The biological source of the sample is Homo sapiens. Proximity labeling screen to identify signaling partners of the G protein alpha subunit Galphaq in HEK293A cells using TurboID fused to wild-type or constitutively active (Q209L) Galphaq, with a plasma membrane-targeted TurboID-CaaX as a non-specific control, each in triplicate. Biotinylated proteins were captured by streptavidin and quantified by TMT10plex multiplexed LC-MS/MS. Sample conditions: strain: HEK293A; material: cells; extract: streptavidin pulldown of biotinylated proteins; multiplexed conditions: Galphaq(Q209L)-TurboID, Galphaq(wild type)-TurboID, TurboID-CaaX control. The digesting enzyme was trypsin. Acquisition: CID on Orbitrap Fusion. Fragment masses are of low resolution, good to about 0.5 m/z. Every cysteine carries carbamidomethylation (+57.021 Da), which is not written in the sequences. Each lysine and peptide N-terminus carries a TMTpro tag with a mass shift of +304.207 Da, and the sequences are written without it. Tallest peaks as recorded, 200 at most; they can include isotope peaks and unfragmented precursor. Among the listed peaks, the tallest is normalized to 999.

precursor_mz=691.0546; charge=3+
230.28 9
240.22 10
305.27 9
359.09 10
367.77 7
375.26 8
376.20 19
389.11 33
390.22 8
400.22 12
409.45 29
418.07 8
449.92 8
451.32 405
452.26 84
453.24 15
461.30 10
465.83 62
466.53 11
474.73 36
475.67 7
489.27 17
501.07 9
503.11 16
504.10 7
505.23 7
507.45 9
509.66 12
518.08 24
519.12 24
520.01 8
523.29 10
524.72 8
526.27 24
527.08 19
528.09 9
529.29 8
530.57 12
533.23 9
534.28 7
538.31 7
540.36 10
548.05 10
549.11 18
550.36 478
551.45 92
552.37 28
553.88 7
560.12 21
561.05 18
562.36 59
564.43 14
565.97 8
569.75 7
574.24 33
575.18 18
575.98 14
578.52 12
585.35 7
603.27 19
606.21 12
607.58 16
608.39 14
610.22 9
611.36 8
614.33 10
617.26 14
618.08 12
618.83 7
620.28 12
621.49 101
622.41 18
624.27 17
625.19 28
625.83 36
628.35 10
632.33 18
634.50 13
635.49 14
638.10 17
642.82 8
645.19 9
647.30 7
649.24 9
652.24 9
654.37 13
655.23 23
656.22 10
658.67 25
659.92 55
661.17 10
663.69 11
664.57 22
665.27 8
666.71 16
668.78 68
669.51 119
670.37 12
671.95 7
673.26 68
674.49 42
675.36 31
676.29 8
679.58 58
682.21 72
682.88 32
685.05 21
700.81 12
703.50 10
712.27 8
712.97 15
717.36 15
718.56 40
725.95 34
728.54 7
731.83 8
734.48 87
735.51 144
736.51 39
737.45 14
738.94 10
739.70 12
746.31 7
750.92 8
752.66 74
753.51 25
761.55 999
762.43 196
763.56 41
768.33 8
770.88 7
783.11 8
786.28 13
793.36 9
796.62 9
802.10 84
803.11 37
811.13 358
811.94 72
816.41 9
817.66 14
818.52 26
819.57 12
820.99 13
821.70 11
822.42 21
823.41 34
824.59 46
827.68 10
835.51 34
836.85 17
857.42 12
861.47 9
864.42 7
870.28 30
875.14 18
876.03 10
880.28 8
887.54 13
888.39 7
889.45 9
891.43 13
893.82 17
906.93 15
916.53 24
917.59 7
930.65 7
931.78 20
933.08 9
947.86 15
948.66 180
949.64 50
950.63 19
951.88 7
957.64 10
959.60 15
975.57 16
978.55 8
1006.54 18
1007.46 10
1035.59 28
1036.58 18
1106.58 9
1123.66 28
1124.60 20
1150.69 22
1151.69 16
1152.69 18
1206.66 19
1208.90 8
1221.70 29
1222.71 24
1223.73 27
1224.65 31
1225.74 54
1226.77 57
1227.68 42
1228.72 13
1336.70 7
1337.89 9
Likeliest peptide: TQTVTISDN[Deamidated]ANAVK [90%]
Modified residues: deamidation on N9
Monoisotopic mass: 2070.1454 Da
Share of listed intensity explained: 52%
Cleavages seen: 9 of 13
From protein: Protein 4.1 (EPB41, P11171)
Protein positions: 734-747
Species: Homo sapiens
Fragment matches:
y_1	451.32
y_1 iso1	452.26
y_2	550.36
y_2 iso1	551.45
y_8^2	562.36
y_3	621.49
y_3 iso1	622.41
y_10^2	669.51
b_11^2	725.95
b_4	734.48
y_4	735.51
y_4 iso1	736.51
b_12^2	761.55
b_13-H2O^2	802.10
b_13^2	811.13
b_5-NH3	818.52
b_5-NH3 iso1	819.57
b_5	835.51
b_6	948.66
b_6 iso1	949.64
b_7	1035.59
y_8	1123.66
y_8 iso1	1124.60
b_8	1150.69
b_8 iso1	1151.69